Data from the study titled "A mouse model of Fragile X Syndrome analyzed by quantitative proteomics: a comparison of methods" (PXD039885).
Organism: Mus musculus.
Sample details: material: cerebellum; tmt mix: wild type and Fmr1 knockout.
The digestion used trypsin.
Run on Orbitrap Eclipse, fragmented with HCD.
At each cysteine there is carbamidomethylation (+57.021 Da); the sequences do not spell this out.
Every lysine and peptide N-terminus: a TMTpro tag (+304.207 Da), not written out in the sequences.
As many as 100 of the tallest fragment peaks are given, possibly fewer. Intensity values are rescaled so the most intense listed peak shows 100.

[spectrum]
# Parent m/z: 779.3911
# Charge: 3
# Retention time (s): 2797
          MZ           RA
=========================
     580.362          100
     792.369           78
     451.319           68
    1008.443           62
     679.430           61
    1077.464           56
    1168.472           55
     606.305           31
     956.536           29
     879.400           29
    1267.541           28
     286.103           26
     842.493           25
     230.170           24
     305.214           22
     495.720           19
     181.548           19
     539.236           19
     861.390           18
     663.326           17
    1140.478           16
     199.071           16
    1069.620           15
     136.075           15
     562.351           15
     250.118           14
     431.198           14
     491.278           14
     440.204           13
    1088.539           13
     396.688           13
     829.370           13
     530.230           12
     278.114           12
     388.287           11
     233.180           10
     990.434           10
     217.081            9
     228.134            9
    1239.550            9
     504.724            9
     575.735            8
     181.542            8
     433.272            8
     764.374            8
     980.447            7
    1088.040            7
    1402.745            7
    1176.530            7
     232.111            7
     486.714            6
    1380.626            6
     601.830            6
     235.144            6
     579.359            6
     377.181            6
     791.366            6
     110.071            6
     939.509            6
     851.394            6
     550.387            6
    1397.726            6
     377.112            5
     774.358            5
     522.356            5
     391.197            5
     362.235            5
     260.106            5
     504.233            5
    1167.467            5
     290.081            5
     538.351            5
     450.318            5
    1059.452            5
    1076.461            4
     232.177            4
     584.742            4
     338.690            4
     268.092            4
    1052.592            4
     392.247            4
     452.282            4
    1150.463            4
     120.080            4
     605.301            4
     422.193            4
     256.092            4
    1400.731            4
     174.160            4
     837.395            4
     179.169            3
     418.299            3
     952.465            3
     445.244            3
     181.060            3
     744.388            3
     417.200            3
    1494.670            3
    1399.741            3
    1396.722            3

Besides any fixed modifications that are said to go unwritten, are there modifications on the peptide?
The answer is no.

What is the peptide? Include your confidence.
GEDGESECVINYVEK
Confidence: high

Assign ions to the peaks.
ion	m/z
y1	451.319
y2	580.362
y3	679.430
y4	842.493
y5	956.536
y6	1069.620
b1	362.235
b2	491.278
b3	606.305
b4	663.326
b5	792.369
b6	879.400
b7	1008.443
b8	1168.472
b9	1267.541
b10	1380.626
b11	1494.670
y2-H2O	562.351
y5-NH3	939.509
y6-NH3	1052.592
b5-H2O	774.358
b6-H2O	861.390
b7-H2O	990.434
b8-H2O	1150.463
a5	764.374
a7	980.447
a8	1140.478
a9	1239.550
int. ES-H2O	199.071
int. ES	217.081
int. IN	228.134
int. CV-CO	232.111
int. NY-CO	250.118
int. CV	260.106
int. NY	278.114
int. EC	290.081
int. SEC	377.112
int. NYV	377.181
int. INY	391.197
Imm-Y	136.075
cleaved tag	305.214

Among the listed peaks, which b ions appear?
b1, b2, b3, b4, b5, b6, b7, b8, b9, b10 and b11.